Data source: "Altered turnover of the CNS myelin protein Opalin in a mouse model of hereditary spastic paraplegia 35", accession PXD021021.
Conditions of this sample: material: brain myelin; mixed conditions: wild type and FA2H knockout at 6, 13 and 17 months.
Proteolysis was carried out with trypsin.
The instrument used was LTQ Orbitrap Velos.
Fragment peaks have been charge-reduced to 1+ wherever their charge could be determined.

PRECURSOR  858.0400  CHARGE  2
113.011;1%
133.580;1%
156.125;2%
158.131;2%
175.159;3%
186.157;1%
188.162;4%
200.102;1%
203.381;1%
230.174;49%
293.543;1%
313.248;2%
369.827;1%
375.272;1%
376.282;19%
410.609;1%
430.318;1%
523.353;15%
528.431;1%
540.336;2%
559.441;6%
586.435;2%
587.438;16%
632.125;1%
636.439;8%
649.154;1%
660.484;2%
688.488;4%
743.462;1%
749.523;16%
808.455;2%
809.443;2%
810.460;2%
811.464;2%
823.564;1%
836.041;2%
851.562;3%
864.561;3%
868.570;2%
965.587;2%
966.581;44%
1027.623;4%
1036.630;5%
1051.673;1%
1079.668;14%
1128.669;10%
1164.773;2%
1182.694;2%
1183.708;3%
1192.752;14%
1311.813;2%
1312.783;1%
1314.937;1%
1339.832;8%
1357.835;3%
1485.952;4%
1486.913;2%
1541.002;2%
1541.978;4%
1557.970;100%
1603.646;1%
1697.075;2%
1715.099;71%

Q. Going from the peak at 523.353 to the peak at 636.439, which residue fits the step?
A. Peak-to-peak difference 113.086; matches leucine or isoleucine (L/I), residue mass 113.084.

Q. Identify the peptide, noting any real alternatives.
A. [+229.1629]-K[+229.1629]TYDLLFK[+229.1629]
Assignment confidence: 0.99

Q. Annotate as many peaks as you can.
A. 376.282 [y1] | 523.353 [y2] | 636.439 [y3] | 749.523 [y4] | 864.561 [y5] | 1027.623 [y6] | 1128.669 [y7] | 587.438 [b1] | 688.488 [b2] | 851.562 [b3] | 966.581 [b4] | 1079.668 [b5] | 540.336 [b5++] | 1192.752 [b6] | 1339.832 [b7] | 559.441 [a1] | 823.564 [a3] | 1051.673 [a5] | 1715.099 [prec] | 230.174 [whole tag]

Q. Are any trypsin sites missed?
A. Count: 1. Location: after K1.